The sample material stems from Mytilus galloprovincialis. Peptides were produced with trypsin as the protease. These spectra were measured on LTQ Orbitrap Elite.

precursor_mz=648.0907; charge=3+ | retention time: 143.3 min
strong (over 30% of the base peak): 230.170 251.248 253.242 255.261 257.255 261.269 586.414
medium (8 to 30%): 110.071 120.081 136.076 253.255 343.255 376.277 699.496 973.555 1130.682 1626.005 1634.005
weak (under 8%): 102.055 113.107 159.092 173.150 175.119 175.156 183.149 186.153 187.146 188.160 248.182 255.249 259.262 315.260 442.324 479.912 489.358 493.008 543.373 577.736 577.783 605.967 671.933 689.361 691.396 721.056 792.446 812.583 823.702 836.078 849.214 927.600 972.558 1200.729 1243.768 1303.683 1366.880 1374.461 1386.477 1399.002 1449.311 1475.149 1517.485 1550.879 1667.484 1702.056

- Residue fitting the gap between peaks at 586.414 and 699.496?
  A difference of 113.082 is observed; it matches leucine or isoleucine (L/I), residue mass 113.084.

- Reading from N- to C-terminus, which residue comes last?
  Lysine, i.e. K.

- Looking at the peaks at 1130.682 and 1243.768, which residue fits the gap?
  The separation is 113.086, consistent with leucine or isoleucine (L/I) at residue mass 113.084.

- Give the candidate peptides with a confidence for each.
  [TMT6plex]-LVTK[TMT6plex]DDILPIK[TMT6plex]
Confidence: 0.99

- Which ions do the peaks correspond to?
  230.170 whole tag, 315.260 a1, 343.255 b1, 376.277 y1, 442.324 b2, 489.358 y2, 543.373 b3, 586.414 y3, 699.496 y4, 812.583 y5, 1130.682 b6, 1243.768 b7

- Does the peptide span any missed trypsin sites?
  No cut occurred after K4, so the count is 1.

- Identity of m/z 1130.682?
  m/z: 1130.682 | Ion: b6 | Description: the first 6 residues (LVTKDD), charge 1+

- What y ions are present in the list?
  y1, y2, y3, y4 and y5.